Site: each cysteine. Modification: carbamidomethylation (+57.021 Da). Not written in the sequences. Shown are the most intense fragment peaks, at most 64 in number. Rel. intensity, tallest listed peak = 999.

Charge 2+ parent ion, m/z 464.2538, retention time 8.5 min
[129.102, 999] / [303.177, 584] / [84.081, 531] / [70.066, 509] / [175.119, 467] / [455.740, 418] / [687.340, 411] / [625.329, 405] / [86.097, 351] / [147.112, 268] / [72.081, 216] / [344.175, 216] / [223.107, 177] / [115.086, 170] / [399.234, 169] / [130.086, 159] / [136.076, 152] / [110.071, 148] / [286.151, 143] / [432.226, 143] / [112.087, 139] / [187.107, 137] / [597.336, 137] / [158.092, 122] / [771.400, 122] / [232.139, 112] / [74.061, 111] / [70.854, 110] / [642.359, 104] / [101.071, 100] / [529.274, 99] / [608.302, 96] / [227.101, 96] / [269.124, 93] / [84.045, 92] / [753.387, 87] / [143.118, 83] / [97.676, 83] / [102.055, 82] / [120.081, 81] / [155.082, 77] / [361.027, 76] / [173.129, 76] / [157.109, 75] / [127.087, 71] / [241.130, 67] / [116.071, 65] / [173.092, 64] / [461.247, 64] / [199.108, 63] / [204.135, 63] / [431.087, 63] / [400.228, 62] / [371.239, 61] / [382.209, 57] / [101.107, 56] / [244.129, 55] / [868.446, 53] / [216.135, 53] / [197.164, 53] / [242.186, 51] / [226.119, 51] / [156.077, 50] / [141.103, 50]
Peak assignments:
m/z 175.12: y1
m/z 303.18: y2
m/z 771.40: y6
m/z 625.33: b5
m/z 753.39: b6
m/z 157.11: y1-H2O
m/z 158.09: y1-NH3
m/z 286.15: y2-NH3
m/z 608.30: b5-NH3
m/z 597.34: a5
m/z 455.74: precursor-NH3++
m/z 70.07: immonium P
m/z 84.05: immonium E-H2O
m/z 86.10: immonium L/I
m/z 101.07: immonium Q
m/z 102.06: immonium E
m/z 112.09: immonium R-NH3
Top candidate: RLPEEQR
Chance of being right: 0.60

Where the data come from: Proteins were proteolysed with trypsin. MS2 spectra: HCD, acquired on Q Exactive Plus.